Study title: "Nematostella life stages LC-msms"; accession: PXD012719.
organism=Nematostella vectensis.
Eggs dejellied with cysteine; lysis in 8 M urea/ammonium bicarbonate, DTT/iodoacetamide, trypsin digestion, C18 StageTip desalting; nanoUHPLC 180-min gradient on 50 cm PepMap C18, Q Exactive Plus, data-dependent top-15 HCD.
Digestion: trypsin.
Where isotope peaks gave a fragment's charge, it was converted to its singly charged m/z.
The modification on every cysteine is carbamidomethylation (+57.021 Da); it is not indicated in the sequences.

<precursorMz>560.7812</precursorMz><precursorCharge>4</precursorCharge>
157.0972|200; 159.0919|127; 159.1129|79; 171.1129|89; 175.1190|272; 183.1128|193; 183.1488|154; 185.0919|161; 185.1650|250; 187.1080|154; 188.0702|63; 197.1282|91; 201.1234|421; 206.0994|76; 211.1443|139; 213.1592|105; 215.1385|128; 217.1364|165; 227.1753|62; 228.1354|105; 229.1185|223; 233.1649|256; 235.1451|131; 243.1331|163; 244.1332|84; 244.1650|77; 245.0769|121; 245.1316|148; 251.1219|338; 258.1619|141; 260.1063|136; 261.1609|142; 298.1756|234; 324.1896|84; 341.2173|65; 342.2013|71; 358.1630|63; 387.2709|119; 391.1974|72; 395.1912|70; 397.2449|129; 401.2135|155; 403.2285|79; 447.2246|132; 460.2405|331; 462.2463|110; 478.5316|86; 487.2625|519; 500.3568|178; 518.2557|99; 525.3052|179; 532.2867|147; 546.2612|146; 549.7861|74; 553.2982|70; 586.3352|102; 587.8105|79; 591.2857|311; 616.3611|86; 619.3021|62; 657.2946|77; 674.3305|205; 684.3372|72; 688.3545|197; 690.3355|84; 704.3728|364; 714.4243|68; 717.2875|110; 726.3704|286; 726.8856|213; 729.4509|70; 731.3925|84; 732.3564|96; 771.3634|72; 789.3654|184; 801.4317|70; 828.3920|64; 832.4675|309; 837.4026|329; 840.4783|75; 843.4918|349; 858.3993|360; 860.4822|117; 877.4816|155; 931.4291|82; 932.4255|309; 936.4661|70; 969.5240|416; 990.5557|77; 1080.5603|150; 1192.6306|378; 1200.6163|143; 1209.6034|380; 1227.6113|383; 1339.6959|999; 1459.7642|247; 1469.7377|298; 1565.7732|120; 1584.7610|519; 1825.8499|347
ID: SPLVQMDELEEHKIETWR
ID confidence: confident
Chemical formula: C98H154N26O32S | Monoisotopic mass: 2239.0943 Da | Share of listed intensity explained: 33% | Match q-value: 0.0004 | Protein: CBS domain-containing protein (NEMVEDRAFT_v1g163878, A7RXK5) | Taxon: Nematostella vectensis | Measured neutral mass: 2239.096 Da | Order taken from the database: S1-P2, E8-L9, T16-W17
Annotation: 157.0972 = a2; 159.0919 = immonium W; 175.1190 = y1; 185.0919 = b2; 298.1756 = b3; 341.2173 = int. LVQ; 358.1630 = int. DEL; 397.2449 = b4; 462.2463 = y3; 525.3052 = b5; 549.7861 = y8²⁺; 591.2857 = y4; 684.3372 = int. PLVQMD; 704.3728 = y5; 726.3704 = y11-H2O²⁺; 771.3634 = b7; 832.4675 = y6; 858.3993 = y13²⁺; 969.5240 = y7; 1080.5603 = y8-H2O; 1209.6034 = y9-H2O; 1227.6113 = y9; 1469.7377 = y11; 1584.7610 = y12; 1825.8499 = y14-H2O